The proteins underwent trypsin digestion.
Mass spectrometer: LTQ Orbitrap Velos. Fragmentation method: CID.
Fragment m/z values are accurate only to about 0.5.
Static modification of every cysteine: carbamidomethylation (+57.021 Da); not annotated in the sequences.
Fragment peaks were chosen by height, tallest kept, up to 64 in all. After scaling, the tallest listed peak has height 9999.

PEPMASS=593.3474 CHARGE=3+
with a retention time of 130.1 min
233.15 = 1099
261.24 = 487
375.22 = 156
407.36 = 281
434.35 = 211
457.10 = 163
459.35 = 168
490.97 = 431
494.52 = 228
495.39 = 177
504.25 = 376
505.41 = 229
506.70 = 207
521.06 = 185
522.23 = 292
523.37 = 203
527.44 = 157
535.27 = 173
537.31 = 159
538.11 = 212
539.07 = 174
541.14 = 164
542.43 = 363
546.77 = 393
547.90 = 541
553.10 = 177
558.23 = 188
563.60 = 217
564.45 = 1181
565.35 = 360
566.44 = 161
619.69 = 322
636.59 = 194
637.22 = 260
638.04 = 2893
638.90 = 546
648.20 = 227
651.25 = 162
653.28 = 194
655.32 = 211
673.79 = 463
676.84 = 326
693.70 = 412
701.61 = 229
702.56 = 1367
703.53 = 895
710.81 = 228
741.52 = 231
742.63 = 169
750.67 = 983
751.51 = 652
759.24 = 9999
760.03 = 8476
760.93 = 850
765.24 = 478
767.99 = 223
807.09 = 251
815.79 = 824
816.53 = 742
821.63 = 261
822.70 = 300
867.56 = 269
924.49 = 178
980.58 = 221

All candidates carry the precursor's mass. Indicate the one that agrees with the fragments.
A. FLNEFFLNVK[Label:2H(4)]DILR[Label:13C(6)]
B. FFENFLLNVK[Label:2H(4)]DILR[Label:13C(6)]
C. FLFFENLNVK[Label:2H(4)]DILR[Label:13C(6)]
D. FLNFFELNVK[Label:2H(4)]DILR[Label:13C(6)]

The answer is A, FLNEFFLNVK[Label:2H(4)]DILR[Label:13C(6)]. Matched b and y ions stand at 16 for A, 10 for B, 11 for C and 12 for D.

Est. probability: 99%
Interpreted peaks: 233.15 a2, 261.24 b2, 407.36 y3, 434.35 y7^2+, 490.97 y8^2+, 522.23 y4, 564.45 y9^2+, 638.04 y10^2+, 702.56 y11^2+, 750.67 y12-H2O^2+, 759.24 y12^2+, 815.79 y13^2+, 867.56 y7, 980.58 y8